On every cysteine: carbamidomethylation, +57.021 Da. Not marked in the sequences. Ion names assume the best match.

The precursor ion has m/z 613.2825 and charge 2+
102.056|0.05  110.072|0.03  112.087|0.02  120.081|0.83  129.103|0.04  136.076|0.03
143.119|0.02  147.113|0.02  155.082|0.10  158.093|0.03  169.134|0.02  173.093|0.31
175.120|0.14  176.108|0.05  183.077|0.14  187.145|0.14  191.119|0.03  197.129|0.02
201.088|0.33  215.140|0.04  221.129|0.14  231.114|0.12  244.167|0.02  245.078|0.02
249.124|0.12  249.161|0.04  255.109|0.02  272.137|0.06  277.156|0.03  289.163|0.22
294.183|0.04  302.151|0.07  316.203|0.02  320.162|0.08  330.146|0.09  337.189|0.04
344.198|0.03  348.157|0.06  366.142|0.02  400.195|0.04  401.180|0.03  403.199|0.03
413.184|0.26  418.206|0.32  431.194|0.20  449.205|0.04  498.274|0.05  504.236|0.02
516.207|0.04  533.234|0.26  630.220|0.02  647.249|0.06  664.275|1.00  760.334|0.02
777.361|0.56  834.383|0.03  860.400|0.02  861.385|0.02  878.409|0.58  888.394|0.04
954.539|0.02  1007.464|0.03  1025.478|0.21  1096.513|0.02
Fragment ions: a1 at 102.06 | R-17 immonium at 112.09 | F immonium at 120.08 | y1-17 at 158.09 | a2 at 173.09 | y1 at 175.12 | b2-18 at 183.08 | TI-28 internal at 187.15 | TI-18 internal at 197.13 | b2 at 201.09 | TI internal at 215.14 | FT-28 internal at 221.13 | FT-18 internal at 231.11 | DQ[Deamidated] internal at 245.08 | FT internal at 249.12 | y2-17 at 272.14 | y2 at 289.16 | a3 at 320.16 | b3-18 at 330.15 | b3 at 348.16 | y3-18 at 400.20 | y3-17 at 401.18 | y3 at 418.21 | b4-18 at 431.19 | b4 at 449.21 | y8-18(2+) at 504.24 | y4-17 at 516.21 | y4 at 533.23 | y5-17 at 647.25 | y5 at 664.28 | y6-17 at 760.33 | y6 at 777.36 | y7-18 at 860.40 | y7-17 at 861.39 | y7 at 878.41 | y8-18 at 1007.46 | y8 at 1025.48 | y9 at 1096.51
Leading candidate: EAFTIMDQ[Deamidated]NR
Probability: 85%
Other candidates: EAFTLMDQ[Deamidated]NR [15%]
These differ only by I and L, which have the same mass.
Elemental formula: C51H80N14O19S
Calculated monoisotopic mass: 1224.5445 Da
Share of listed intensity explained: 85%
Backbone bonds with an ion: 9 of 9
Measured neutral mass: 1224.550 Da
Residues whose order the peaks leave open: none

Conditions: This sample is of Homo sapiens origin. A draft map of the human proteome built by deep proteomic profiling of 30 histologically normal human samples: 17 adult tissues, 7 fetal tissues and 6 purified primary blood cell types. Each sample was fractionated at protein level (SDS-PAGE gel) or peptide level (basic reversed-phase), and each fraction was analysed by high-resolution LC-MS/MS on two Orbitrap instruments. Conditions of this sample: clinical group: histologically normal; time: adult; material: heart; extract: basic reversed-phase peptide fractionation; method: basic reversed-phase fractionation, LTQ Orbitrap Velos; fraction: 25. The proteins underwent trypsin digestion. Fragment ions were generated by HCD.